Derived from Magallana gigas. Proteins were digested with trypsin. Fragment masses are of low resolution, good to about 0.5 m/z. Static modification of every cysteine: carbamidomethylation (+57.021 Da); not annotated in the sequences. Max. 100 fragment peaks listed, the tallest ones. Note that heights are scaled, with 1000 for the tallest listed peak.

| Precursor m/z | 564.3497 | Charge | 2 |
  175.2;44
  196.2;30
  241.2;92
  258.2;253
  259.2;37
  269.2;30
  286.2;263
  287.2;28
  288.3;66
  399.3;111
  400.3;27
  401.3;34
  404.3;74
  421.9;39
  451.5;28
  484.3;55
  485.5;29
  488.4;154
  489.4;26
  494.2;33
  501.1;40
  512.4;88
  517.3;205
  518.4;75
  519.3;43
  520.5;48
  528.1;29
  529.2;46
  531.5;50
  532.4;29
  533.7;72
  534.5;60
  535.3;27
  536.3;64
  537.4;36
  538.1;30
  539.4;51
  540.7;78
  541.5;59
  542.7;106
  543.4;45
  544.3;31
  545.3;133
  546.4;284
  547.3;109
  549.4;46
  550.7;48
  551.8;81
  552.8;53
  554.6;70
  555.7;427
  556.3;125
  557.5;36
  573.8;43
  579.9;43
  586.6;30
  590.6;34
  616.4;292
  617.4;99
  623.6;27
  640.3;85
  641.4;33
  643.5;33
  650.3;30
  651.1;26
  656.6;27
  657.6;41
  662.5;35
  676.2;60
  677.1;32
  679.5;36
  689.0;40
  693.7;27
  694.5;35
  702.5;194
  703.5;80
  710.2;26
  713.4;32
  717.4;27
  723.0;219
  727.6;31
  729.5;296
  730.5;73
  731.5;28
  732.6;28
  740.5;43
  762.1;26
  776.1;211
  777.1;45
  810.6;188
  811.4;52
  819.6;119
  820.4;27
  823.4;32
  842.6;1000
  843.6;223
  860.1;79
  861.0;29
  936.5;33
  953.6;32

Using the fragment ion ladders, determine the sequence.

The neutral mass of the precursor (m/z 564.3497, 2+) is 1126.685 Da.

y ladder as read from the C-terminus, with water plus a proton (19.018) as the base:
y1 175.2: +156.2 = R
y2 288.3: +113.1 = L/I
y3 401.3: +113.0 = L/I
y4 488.4: +87.1 = S
y5 616.4: +128.0 = K/Q
y6 729.5: +113.1 = L/I
y7 842.6: +113.1 = L/I
Spacing between the final y ion and MH+: 285.1 = perhaps E + R, or V + W (order unknown)

In the b series, reading runs from the N-terminus and begins at a proton (1.007):
b2 286.2: +285.2 = perhaps E + R, or V + W (order unknown)
b3 399.3: +113.1 = L/I
b4 512.4: +113.1 = L/I
b(n) 953.6: +441.2 = a gap (residues unknown)
Gap from the last b ion to MH+ - H2O: 156.1 = R

Combined: {285.2}LL(K/Q)SLLR. These steps give only the mass of each gap. Leu and Ile weigh the same, so both are written L.

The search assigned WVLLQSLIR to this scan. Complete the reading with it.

WV accounts for the 285.2 gap (calc. 285.148).
Total: 1126.686 Da calculated, 1126.685 Da from the precursor.

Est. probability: 99%
Peak annotations: 175.2: y1, 258.2: a2, 286.2: b2, 288.3: y2, 399.3: b3, 400.3: b3 isotope, 401.3: y3, 488.4: y4, 489.4: y4 isotope, 512.4: b4, 555.7: p-H2O(2+), 616.4: y5, 617.4: y5 isotope, 729.5: y6, 730.5: y6 isotope, 842.6: y7, 843.6: y7 isotope, 953.6: b8